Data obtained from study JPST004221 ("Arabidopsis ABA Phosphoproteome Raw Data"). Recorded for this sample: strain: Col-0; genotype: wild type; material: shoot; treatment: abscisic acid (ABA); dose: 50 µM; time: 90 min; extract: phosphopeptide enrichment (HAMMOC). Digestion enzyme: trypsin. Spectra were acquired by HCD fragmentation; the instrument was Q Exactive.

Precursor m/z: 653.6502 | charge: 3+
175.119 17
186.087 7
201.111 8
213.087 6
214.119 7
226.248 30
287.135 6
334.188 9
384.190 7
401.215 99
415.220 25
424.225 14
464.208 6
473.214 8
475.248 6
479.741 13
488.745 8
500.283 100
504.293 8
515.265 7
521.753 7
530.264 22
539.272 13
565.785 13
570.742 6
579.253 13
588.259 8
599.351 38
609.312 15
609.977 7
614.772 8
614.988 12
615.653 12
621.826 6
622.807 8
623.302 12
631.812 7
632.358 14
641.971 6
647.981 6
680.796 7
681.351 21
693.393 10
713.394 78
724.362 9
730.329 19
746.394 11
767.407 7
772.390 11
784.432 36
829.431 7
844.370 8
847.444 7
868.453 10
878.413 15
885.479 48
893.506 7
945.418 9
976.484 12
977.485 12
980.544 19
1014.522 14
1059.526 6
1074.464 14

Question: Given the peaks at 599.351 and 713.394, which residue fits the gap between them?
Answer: Taking the difference yields 114.043, in agreement with asparagine (N), residue mass 114.043.

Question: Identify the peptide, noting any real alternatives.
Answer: T(ph)LHGLQNTETANVVPER
Probability correct: 99%

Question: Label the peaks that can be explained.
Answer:
500.283,y4
401.215,y3
713.394,y6
885.479,y8
599.351,y5
784.432,y7
681.351,b13-H3PO4^2
730.329,b6
175.119,y1
424.225,b8-H3PO4^2
1014.522,y9
1074.464,b9
632.358,b6-H3PO4
579.253,b10-H2O^2
539.272,b10-H3PO4^2
977.485,b9-H3PO4 iso1
976.484,b9-H3PO4
746.394,b7-H3PO4
868.453,y8-NH3
945.418,b8
334.188,b3-H3PO4
201.111,y3^2
504.293,b5-H3PO4
473.214,b8^2
844.370,b7
614.772,b11-H2O^2
588.259,b10^2
488.745,b9-H3PO4^2
680.796,b12^2
384.190,y3-NH3
631.812,b12-H3PO4^2
847.444,b8-H3PO4
186.087,AN internal
767.407,y7-NH3
214.119,NV internal
464.208,b8-H2O^2
287.135,y2-NH3

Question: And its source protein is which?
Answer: ATPase 3, plasma membrane-type (AHA3, P20431), residues 882 to 898 (other genes whose proteins hold it: 4).

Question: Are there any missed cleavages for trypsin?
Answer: It has none.

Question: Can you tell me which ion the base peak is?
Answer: Identity of m/z 500.283: y4 - the last 4 residues (VPER), charge 1+.

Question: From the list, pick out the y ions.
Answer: y1, y3, y4, y5, y6, y7, y8 and y9.